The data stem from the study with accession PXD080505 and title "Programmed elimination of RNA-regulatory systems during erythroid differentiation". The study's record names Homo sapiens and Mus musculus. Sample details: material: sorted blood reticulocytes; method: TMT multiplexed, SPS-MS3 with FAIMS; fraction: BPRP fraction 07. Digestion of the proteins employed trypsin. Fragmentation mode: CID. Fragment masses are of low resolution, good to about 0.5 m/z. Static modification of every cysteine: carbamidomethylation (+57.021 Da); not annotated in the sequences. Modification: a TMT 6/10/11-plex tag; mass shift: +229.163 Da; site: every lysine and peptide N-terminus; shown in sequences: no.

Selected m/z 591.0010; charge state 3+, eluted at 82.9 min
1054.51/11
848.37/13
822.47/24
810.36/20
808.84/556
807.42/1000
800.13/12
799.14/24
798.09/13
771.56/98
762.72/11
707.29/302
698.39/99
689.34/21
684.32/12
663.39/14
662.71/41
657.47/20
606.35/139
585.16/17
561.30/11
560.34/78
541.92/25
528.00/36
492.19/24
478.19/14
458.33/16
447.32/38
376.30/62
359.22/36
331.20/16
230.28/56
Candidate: EVMQMLVELAK plus a sodium ion in place of a proton (+21.982 Da), site not determined
Probability: 90%
Could also be: none found
Measured neutral mass: 1769.981 Da
Identified fragments:
1054.51/11 [none]
848.37/13 [none]
822.47/24 [none]
810.36/20 [none]
808.84/556 [none]
807.42/1000 [none]
800.13/12 [none]
799.14/24 [none]
798.09/13 [none]
771.56/98 [none]
762.72/11 [none]
707.29/302 [y10 2+]
698.39/99 [none]
689.34/21 [none]
684.32/12 [none]
663.39/14 [none]
662.71/41 [b9 2+]
657.47/20 [none]
606.35/139 [b8 2+]
585.16/17 [none]
561.30/11 [none]
560.34/78 [y3]
541.92/25 [none]
528.00/36 [y7 2+]
492.19/24 [none]
478.19/14 [none]
458.33/16 [b2]
447.32/38 [y2]
376.30/62 [y1]
359.22/36 [none]
331.20/16 [none]
230.28/56 [none]